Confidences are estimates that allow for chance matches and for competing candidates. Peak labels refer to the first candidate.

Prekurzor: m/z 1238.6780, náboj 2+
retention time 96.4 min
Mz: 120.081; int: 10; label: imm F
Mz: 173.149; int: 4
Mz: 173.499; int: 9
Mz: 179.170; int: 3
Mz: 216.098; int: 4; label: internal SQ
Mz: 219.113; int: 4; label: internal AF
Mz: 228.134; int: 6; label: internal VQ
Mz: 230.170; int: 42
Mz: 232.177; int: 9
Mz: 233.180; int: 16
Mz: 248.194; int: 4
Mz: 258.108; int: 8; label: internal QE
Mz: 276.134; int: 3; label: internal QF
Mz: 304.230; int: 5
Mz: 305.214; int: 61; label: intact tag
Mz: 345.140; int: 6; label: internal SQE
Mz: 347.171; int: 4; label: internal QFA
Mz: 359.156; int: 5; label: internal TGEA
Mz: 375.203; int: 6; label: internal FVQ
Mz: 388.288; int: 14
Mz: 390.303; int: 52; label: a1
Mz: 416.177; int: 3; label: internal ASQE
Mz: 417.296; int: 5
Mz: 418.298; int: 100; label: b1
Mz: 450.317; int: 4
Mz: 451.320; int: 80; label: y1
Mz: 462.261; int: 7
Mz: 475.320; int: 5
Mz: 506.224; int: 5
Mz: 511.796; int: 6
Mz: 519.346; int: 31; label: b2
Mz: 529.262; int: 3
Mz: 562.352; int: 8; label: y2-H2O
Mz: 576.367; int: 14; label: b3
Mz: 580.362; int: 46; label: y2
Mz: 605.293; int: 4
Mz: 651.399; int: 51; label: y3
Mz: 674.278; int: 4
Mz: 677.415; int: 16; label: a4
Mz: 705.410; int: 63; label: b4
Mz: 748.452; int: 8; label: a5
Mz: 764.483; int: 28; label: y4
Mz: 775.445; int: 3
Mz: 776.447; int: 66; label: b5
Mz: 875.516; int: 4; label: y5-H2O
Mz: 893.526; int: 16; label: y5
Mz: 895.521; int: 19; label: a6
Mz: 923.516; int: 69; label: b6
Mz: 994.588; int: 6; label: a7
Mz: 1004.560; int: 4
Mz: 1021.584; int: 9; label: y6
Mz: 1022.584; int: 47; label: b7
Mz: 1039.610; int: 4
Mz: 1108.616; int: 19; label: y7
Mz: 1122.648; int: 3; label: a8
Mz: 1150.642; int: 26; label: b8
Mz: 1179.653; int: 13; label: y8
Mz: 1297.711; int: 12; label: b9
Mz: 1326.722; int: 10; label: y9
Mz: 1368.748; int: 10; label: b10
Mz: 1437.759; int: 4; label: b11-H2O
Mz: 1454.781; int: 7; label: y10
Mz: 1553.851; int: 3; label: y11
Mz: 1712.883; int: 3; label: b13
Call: [TMTpro]-ITGEAFVQFASQELAEK[TMTpro]
Match confidence: 0.99
Modified residues: a TMTpro tag on the N-terminus and a TMTpro tag on K17
Molecular formula: C100[13C]14H180N22[15N]4O34
Share of listed intensity explained: 86%
Bond coverage: 16 of 16
Protein match: Heterogeneous nuclear ribonucleoprotein F (Hnrnpf, Q794E4)
Position in protein: 151-167
Measured neutral mass: 2475.341 Da

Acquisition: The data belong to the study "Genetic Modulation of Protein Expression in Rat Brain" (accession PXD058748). The origin of the sample is Rattus norvegicus. The sample: material: whole brain. The sample was digested using trypsin. How were the spectra acquired? On Orbitrap Fusion, using HCD.